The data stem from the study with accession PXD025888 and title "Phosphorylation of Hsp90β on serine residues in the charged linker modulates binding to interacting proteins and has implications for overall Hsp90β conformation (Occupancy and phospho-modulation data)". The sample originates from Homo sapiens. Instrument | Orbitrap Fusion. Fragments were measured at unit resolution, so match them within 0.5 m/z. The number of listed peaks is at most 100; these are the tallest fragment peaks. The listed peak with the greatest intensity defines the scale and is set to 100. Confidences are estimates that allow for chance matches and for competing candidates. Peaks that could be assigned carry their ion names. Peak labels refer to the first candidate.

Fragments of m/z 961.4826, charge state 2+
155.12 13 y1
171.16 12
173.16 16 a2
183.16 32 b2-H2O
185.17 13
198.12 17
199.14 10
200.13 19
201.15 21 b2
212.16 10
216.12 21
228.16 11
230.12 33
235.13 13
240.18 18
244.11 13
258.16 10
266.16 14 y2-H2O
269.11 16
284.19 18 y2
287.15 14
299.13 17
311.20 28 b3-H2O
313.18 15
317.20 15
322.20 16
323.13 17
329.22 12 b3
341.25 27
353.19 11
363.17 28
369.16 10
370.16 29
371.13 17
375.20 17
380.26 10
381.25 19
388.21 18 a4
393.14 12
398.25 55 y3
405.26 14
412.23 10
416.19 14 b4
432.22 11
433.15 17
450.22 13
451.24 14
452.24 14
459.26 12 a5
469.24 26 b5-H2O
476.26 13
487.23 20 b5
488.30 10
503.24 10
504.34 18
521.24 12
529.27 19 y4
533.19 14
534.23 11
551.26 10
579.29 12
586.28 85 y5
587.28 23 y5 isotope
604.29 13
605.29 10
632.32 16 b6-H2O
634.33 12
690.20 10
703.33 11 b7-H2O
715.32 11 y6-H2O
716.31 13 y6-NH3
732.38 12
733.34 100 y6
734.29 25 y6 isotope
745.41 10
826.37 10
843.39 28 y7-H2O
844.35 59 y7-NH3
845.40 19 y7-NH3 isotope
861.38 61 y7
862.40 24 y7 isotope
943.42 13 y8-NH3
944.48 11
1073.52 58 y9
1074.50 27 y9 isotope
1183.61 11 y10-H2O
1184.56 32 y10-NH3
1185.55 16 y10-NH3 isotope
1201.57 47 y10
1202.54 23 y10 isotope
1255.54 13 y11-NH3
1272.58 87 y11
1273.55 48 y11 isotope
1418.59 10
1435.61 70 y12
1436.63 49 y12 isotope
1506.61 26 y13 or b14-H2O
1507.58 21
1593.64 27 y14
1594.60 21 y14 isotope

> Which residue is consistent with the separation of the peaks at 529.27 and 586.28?
That is a gap of 57.01, so it matches glycine (G) (residue mass 57.02).

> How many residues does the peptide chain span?
Peptide length = 17 residues.

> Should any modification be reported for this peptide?
Yes. Present: a heavy SILAC label on K17.

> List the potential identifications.
VTQSAYAQIVQFGMNEK(+8) (confidence 0.99)

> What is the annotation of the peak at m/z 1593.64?
You are looking at y14 at m/z 1593.64, which corresponds to the last 14 residues (SAYAQIVQFGMNEK), charge 1+.

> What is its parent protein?
Mitochondrial inner membrane m-AAA protease component AFG3L2 (AFG3L2, Q9Y4W6), residues 653 to 669.